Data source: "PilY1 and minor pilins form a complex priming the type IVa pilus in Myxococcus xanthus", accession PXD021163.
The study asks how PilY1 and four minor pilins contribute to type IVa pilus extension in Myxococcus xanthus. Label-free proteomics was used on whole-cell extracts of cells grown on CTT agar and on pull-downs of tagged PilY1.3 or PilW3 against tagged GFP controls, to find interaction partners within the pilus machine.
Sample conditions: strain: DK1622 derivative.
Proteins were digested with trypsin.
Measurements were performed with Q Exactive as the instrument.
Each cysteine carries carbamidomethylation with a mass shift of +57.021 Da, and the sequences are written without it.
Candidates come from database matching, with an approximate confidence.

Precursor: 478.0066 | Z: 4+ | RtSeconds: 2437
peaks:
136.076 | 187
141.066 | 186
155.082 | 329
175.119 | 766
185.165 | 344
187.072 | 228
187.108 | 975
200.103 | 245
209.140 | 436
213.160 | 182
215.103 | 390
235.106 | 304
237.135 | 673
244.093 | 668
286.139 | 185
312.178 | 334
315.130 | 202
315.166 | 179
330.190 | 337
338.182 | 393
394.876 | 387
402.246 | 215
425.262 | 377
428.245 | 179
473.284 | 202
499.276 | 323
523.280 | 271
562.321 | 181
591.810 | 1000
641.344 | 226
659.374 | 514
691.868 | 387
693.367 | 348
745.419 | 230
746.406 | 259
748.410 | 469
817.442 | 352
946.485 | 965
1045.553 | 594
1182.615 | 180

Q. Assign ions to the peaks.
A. 175.119 [y1]; 312.178 [y2]; 425.262 [y3]; 562.321 [y4]; 659.374 [y5]; 330.190 [y5 2+]; 746.406 [y6]; 817.442 [y7]; 946.485 [y8]; 1045.553 [y9]; 523.280 [y9 2+]; 1182.615 [y10]; 591.810 [y10 2+]; 394.876 [y10 3+]; 641.344 [y11 2+]; 691.868 [y12 2+]; 748.410 [y13 2+]; 499.276 [y13 3+]; 200.103 [b3]; 315.130 [b4]; 185.165 [int. VL-CO]; 187.072 [int. AD]; 187.108 [int. DV-CO]; 209.140 [int. VH-CO]; 213.160 [int. VL]; 215.103 [int. DV]; 237.135 [int. VH]; 244.093 [int. GAD]; 286.139 [int. ADV]; 338.182 [int. TVH]

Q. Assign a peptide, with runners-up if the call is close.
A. AGADVLTVHVEASPHLHR
Certainty: 99%
Other contenders: none close